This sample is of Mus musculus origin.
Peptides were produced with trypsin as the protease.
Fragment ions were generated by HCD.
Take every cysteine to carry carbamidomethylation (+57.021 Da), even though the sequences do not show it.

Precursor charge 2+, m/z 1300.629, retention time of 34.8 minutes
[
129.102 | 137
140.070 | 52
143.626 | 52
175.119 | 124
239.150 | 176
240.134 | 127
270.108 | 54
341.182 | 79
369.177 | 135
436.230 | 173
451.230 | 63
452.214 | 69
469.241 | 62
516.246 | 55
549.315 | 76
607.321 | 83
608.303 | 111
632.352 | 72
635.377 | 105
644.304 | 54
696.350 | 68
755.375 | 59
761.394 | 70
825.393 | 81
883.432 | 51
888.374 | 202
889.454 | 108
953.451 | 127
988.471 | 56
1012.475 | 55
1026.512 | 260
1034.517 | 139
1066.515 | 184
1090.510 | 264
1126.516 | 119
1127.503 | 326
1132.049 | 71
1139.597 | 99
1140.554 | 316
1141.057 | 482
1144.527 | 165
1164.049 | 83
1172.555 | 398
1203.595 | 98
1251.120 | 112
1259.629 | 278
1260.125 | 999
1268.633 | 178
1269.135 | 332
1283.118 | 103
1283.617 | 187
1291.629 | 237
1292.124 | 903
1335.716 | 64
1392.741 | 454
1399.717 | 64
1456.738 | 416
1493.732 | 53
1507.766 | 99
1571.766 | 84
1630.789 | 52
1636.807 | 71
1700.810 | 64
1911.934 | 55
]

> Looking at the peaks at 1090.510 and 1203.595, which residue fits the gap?
For a gap of 113.085, the match is leucine or isoleucine (L/I), with residue mass 113.084.

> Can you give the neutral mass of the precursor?
The m/z less the proton mass (1.00728), all multiplied by 2, is 2599.243 Da.

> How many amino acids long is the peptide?
Number of residues: 23.

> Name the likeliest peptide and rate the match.
  QKPDGVFQEDGPVIHQEM(+15.99)IGGFR (99%)

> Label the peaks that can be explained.
y1 = 175.119, y4 = 436.230, y5 = 549.315, y6 = 696.350, y7 = 825.393, y8 = 953.451, y9 = 1090.510, y10 = 1203.595, y12 = 1399.717, y13 = 1456.738, y14 = 1571.766, y15 = 1700.810, y17^2 = 988.471, y19^2 = 1066.515, y21^2 = 1172.555, b4 = 469.241, b10 = 1144.527, y6-CH4SO = 632.352, y7-CH4SO = 761.394, y8-CH4SO = 889.454, y9-CH4SO = 1026.512, y10-CH4SO = 1139.597, y12-CH4SO = 1335.716, y13-CH4SO = 1392.741, y14-CH4SO = 1507.766, y15-CH4SO = 1636.807, y17-CH4SO = 1911.934, y19-CH4SO^2 = 1034.517, y21-CH4SO^2 = 1140.554, y21-NH3^2 = 1164.049, b2-H2O = 239.150, b2-NH3 = 240.134, b4-H2O = 451.230, b4-NH3 = 452.214, b6-H2O = 607.321, b6-NH3 = 608.303, b7-NH3 = 755.375, b8-NH3 = 883.432, b9-NH3 = 1012.475, b10-H2O = 1126.516, b10-NH3 = 1127.503, b14-NH3 = 1493.732, b15-NH3 = 1630.789, precursor-CH4SO^2 = 1268.633, precursor-H2O^2 = 1291.629, precursor-NH3^2 = 1292.124, int(PDG) = 270.108, int(KPD) = 341.182, int(PDGV) = 369.177, int(PDGVF) = 516.246, int(PDGVFQ) = 644.304, y21-CH4SO^2 M+1 = 1141.057, precursor-CH4SO^2 M+1 = 1269.135

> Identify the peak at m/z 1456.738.
m/z 1456.738 is identified as y13, representing the last 13 residues (GPVIHQEMIGGFR), charge 1+.

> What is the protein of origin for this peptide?
Complement C3 (C3, P01027), residues 1112 to 1134.